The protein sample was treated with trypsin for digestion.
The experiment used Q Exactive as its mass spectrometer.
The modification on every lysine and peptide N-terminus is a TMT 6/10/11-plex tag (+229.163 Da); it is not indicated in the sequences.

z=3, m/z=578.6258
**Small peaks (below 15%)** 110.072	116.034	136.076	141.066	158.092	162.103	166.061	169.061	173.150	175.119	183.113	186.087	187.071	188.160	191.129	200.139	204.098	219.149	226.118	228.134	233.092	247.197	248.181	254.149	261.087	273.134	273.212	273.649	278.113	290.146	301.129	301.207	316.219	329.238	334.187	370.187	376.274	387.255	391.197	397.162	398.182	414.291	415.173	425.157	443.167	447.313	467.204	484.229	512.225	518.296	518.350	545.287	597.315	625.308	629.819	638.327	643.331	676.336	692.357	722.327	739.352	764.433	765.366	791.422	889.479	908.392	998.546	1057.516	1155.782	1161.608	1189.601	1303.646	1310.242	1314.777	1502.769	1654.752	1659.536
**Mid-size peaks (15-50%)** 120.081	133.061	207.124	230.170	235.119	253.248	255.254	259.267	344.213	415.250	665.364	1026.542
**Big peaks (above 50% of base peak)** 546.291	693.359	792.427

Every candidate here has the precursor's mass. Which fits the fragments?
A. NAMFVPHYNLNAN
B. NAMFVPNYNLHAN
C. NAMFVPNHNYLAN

The answer is A, NAMFVPHYNLNAN.

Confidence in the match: confident, 99%
What each peak is: [(133.061, "y1"), (204.098, "y2"), (344.213, "b1"), (415.250, "b2"), (546.291, "b3"), (693.359, "b4"), (792.427, "b5"), (889.479, "b6"), (1026.542, "b7"), (1189.601, "b8"), (1303.646, "b9"), (116.034, "y1-17"), (186.087, "y2-18"), (187.071, "y2-17"), (676.336, "b4-17"), (316.219, "a1"), (387.255, "a2"), (518.296, "a3"), (665.364, "a4"), (764.433, "a5"), (998.546, "a7"), (1161.608, "a8"), (200.139, "int. NL-28"), (207.124, "int. PH-28"), (228.134, "int. NL"), (235.119, "int. PH"), (273.134, "int. HY-28"), (278.113, "int. YN"), (301.129, "int. HY"), (334.187, "int. VPH"), (391.197, "int. YNL"), (398.182, "int. PHY"), (415.173, "int. HYN"), (512.225, "int. PHYN"), (625.308, "int. PHYNL"), (739.352, "int. PHYNLN"), (110.072, "imm(H)"), (120.081, "imm(F)"), (136.076, "imm(Y)"), (230.170, "cleaved tag")]